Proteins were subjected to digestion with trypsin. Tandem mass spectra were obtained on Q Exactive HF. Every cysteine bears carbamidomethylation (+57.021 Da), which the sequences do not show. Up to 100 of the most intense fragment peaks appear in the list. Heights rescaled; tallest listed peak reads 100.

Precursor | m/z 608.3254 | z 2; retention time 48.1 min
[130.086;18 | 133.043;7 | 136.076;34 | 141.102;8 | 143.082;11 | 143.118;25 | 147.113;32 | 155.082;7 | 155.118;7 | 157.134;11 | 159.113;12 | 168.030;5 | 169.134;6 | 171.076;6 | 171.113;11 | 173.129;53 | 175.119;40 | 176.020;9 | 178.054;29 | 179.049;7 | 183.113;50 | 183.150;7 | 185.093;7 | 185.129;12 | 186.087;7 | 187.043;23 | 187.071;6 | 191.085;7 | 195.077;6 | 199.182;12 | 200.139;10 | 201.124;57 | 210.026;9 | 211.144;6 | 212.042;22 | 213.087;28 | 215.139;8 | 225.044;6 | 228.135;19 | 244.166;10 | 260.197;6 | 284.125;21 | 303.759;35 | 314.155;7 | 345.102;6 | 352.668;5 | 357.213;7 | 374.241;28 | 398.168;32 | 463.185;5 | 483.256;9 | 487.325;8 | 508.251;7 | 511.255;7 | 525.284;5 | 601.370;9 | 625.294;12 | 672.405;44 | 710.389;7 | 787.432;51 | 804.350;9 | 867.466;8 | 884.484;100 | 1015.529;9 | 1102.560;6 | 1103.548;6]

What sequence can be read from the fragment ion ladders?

The precursor's neutral mass is 1214.636 Da, given m/z 608.3254 and charge 2+.

Beginning at water plus a proton (19.018), read the y ions from the C-terminus:
y1 147.113: +128.095 = K
y2 260.197: +113.084 = L/I
y3 374.241: +114.044 = N
y4 487.325: +113.084 = L/I
y5 601.370: +114.045 = N
y6 672.405: +71.035 = A
y7 787.432: +115.027 = D
y8 884.484: +97.052 = P
y9 1015.529: +131.045 = M
y10 1102.560: +87.031 = S
Beyond the last y ion, up to the whole peptide (MH+): 113.08 = L/I

Calculated mass 1214.633 Da; matched peptide ISMPDANLNLK. The masses do not tell L from I, so that choice is not read from the ladders.

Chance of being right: 0.99
Explained peaks:
mz,ion
884.484,y8
201.124,b2
173.129,a2
787.432,y7
183.113,b2-H2O
672.405,y6
147.113,y1
398.168,internal PDAN
213.087,internal PD
374.241,y3
284.125,internal PDA
228.135,internal NL
130.086,y1-NH3
625.294,internal PDANLN
200.139,internal NL-CO
601.370,y5
1015.529,y9
487.325,y4
867.466,y8-NH3
186.087,internal AN
357.213,y3-NH3
314.155,b3-H2O
511.255,internal PDANL
185.093,internal PD-CO
187.071,internal DA
260.197,y2
1102.560,y10